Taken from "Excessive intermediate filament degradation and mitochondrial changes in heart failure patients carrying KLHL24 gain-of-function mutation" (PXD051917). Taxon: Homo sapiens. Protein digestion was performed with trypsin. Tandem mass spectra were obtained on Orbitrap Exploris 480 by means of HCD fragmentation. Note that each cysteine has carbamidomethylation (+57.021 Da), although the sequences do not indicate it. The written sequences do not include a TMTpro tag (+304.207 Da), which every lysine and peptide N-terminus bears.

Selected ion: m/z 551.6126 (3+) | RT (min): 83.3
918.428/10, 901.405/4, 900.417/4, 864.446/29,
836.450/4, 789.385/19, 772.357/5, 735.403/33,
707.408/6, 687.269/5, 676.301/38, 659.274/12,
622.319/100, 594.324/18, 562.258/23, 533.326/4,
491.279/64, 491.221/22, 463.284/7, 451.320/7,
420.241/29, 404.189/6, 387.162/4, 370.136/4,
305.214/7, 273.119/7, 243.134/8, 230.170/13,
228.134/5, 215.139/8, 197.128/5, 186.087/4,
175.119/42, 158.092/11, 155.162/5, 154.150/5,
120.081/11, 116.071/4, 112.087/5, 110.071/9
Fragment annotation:
| m/z | ion |
|---|---|
| 175.12 | y1 +R |
| 404.19 | y3 +ND |
| 491.22 | y4 +S |
| 562.26 | y5 +A |
| 676.30 | y6 +N |
| 789.39 | y7 +L |
| 918.43 | y8 +E |
| 420.24 | b1 +D |
| 491.28 | b2 +A |
| 622.32 | b3 +M |
| 735.40 | b4 +L |
| 864.45 | b5 +E |
| 158.09 | y1-NH3 |
| 273.12 | y2-NH3 |
| 387.16 | y3-NH3 |
| 659.27 | y6-NH3 |
| 772.36 | y7-NH3 |
| 900.42 | y8-H2O |
| 901.41 | y8-NH3 |
| 463.28 | a2 |
| 594.32 | a3 |
| 707.41 | a4 |
| 836.45 | a5 |
| 186.09 | internal-NA |
| 215.14 | internal-LE-CO |
| 228.13 | internal-LN |
| 243.13 | internal-LE |
| 112.09 | imm(R-NH3) |
| 305.21 | intact tag |
Peptide: DAMLELNASNDR 99%
Elemental formula: C61[13C]7H114N18[15N]2O25S; Calculated mass: 1651.8160 Da; Error: -0.0 ppm; Bonds covered: 10 of 11; Observed mass: 1651.816 Da